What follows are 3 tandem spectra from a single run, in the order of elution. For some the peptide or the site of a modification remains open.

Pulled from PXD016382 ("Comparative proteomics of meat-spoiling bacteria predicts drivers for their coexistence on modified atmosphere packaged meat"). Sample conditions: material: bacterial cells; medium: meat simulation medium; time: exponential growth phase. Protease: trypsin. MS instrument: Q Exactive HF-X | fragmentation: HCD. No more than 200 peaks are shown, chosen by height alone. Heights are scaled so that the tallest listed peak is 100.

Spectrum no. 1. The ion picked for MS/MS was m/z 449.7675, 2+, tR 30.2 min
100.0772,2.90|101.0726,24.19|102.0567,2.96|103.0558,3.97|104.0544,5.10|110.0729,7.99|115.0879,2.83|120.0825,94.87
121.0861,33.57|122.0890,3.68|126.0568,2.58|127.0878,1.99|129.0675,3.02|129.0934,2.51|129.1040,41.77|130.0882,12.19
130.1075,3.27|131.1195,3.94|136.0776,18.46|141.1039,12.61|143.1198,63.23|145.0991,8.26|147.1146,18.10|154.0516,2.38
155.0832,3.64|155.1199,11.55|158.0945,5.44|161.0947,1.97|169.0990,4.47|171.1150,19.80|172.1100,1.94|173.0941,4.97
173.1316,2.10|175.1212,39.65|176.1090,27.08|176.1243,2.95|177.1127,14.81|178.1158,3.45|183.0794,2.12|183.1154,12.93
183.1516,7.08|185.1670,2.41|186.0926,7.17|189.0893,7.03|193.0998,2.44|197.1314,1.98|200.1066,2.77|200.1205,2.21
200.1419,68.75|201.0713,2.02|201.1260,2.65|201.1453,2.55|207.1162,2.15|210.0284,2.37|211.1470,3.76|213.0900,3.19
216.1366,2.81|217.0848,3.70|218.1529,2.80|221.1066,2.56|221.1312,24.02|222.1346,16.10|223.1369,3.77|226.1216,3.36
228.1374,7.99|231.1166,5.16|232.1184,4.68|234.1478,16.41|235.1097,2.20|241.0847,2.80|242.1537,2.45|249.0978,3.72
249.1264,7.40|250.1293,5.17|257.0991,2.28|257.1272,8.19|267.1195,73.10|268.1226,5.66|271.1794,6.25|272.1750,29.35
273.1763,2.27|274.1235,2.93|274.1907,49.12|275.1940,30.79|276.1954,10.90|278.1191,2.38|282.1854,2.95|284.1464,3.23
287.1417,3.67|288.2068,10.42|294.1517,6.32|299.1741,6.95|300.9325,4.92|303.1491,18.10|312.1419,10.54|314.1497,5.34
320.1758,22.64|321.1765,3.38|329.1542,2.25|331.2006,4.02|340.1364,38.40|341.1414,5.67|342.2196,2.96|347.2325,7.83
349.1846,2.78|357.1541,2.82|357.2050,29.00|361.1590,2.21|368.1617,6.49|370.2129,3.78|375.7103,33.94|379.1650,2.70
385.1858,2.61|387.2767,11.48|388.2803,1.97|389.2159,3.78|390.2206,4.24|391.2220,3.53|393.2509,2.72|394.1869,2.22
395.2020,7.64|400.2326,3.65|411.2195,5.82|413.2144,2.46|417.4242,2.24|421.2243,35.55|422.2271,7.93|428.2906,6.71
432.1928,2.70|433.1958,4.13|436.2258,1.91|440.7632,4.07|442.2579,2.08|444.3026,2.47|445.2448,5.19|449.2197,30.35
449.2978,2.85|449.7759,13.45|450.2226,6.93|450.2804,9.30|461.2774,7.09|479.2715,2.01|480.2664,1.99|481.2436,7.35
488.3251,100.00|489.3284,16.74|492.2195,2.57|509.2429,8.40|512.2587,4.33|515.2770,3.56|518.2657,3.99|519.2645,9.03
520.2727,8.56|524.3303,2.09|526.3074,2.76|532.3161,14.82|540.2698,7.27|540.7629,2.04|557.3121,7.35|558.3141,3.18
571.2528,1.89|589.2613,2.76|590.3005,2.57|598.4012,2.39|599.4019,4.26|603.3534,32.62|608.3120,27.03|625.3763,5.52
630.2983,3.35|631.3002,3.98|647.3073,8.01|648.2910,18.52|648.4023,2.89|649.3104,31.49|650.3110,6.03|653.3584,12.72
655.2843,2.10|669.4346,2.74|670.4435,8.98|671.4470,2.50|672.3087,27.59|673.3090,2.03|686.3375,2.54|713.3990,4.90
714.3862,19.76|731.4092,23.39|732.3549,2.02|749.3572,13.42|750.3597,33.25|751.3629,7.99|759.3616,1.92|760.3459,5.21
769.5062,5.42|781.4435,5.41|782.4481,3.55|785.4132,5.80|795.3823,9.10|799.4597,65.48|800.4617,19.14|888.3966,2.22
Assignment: none found
Observed mass: 897.520 Da

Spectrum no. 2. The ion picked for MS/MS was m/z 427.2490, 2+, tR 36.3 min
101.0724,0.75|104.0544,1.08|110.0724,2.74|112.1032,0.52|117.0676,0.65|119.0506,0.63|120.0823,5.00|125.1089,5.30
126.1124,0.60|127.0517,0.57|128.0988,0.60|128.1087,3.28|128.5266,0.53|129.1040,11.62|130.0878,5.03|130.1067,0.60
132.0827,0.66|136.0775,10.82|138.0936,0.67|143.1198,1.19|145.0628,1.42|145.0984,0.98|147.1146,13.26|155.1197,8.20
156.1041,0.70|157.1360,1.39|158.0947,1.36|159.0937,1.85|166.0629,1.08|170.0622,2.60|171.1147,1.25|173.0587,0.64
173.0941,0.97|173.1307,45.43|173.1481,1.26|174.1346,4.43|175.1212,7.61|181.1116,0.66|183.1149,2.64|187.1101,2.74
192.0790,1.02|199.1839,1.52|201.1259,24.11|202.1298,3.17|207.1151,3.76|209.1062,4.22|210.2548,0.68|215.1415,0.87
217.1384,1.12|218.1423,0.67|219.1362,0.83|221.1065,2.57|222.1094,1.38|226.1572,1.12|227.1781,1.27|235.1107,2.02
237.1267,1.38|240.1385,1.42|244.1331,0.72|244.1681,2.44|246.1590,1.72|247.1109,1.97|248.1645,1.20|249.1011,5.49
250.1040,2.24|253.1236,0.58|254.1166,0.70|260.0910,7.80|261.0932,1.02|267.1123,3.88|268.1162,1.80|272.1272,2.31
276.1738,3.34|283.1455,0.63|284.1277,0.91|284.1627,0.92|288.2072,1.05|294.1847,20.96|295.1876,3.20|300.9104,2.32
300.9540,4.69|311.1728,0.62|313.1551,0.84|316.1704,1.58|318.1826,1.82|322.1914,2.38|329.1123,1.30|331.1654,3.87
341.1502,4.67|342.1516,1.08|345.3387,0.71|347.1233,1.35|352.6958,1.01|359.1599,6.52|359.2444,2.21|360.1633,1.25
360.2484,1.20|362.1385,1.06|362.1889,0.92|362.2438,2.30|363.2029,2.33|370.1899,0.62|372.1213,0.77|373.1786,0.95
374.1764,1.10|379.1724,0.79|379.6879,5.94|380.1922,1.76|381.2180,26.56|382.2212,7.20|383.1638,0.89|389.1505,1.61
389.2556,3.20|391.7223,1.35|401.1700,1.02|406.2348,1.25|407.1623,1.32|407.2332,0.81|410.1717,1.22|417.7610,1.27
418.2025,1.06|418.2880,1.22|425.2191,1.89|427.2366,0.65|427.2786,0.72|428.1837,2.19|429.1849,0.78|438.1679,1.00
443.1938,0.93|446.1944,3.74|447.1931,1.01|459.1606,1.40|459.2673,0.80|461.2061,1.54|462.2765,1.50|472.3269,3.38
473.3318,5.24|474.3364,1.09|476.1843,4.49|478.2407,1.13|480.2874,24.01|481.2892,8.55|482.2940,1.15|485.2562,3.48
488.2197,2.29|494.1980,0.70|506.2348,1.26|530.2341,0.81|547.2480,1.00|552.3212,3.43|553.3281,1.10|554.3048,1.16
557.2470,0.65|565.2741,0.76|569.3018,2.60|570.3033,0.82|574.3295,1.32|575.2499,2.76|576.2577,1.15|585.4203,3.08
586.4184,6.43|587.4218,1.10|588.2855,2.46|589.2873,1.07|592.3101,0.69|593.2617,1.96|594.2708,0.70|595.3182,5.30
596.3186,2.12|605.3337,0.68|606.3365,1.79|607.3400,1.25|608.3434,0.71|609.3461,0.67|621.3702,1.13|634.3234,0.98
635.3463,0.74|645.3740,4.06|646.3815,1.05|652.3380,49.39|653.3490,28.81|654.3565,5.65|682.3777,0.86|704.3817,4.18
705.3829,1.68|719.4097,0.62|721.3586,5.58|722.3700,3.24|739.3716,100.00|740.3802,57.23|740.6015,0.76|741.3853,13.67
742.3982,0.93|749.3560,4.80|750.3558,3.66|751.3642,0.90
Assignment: unidentified
Observed mass: 852.483 Da

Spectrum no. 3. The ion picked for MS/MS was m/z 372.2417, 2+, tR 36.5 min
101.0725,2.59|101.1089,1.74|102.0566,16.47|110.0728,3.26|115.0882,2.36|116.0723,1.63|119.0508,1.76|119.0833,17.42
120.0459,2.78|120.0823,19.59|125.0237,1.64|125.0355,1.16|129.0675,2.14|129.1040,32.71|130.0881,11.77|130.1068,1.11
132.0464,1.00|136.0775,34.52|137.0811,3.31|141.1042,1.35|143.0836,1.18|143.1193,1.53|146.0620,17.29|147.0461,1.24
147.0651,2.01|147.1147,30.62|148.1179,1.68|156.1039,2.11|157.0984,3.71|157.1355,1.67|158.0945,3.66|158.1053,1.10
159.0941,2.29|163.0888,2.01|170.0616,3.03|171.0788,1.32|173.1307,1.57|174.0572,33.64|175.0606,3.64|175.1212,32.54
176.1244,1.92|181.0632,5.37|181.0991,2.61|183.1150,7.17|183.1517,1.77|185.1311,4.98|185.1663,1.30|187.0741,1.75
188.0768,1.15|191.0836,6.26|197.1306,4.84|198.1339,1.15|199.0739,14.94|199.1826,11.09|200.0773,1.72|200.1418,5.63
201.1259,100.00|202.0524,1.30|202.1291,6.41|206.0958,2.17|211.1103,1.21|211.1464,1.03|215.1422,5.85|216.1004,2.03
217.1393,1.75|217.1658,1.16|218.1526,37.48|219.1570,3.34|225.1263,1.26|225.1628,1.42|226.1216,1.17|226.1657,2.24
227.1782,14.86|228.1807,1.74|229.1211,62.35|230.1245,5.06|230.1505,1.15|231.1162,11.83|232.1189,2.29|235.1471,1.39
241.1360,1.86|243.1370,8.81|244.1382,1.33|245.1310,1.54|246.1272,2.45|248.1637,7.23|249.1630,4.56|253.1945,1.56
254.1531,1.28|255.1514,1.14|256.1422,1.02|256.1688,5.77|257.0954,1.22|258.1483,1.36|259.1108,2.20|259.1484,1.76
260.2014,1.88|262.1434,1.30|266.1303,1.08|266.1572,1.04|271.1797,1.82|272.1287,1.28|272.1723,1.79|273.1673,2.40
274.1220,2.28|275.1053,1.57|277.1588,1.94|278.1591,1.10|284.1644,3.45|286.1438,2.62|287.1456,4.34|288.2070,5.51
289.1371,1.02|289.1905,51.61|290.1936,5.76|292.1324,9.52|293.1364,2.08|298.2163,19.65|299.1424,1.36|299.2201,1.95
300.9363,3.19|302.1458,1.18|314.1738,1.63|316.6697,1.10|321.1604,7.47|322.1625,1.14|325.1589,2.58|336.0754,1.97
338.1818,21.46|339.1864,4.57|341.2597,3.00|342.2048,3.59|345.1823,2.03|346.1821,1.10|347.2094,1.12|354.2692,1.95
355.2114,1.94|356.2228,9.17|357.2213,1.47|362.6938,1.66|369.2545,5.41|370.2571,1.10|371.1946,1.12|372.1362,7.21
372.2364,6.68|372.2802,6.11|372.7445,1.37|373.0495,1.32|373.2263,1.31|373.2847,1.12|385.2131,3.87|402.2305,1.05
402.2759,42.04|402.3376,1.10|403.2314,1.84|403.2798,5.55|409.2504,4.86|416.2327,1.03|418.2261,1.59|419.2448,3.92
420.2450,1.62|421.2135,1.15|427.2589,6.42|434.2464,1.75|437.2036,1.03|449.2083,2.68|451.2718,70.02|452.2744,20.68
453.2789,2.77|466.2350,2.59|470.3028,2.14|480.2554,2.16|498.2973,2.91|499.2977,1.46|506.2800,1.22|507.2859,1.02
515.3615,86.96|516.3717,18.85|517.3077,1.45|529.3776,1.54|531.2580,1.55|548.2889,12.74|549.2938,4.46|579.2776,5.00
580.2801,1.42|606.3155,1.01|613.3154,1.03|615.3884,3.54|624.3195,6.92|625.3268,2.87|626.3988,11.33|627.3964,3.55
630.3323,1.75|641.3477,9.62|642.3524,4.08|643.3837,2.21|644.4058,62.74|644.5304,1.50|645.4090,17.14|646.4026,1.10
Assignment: VEILAAK
Confidence: 95%
Chemical formula: C34H62N8O10; Observed mass: 742.469 Da; Stretches of unproven order: none
Fragment matches: a(2) (201.1259), y(5) (515.3615), y(6) (644.4058), b(2) (229.1211), y(3) (289.1905), y(4) (402.2759), y(2) (218.1526), y(1)-H2O (129.1040), y(1) (147.1147), ILA internal (298.2163), y(6) M+1 (645.4090), Imm-E (102.0566), IL internal (227.1782), y(1)-NH3 (130.0881), y(6)-H2O (626.3988), IL-CO internal (199.1826), EIL internal (356.2228), EI internal (243.1370), EILA internal (427.2589), a(2) M+1 (202.1291), EI-CO internal (215.1422), LAA internal (256.1688), y(3) M+1 (290.1936), y(2)-H2O (200.1418), y(4) M+1 (403.2798), ILAA internal (369.2545), b(2) M+1 (230.1245), LA internal (185.1311), b(3) (342.2048), y(6)-H2O M+1 (627.3964), y(2) M+1 (219.1570), AA-CO internal (115.0882), ILA internal M+1 (299.2201), y(3)-H2O (271.1797), IL internal M+1 (228.1807), Imm-K (101.1089), y(1) M+1 (148.1179), LA-CO internal (157.1355), EI internal M+1 (244.1382), EI-H2O internal (225.1263), b(2)-H2O (211.1103), AA internal (143.0836), y(1)-H2O M+1 (130.1068), ILAA internal M+1 (370.2571)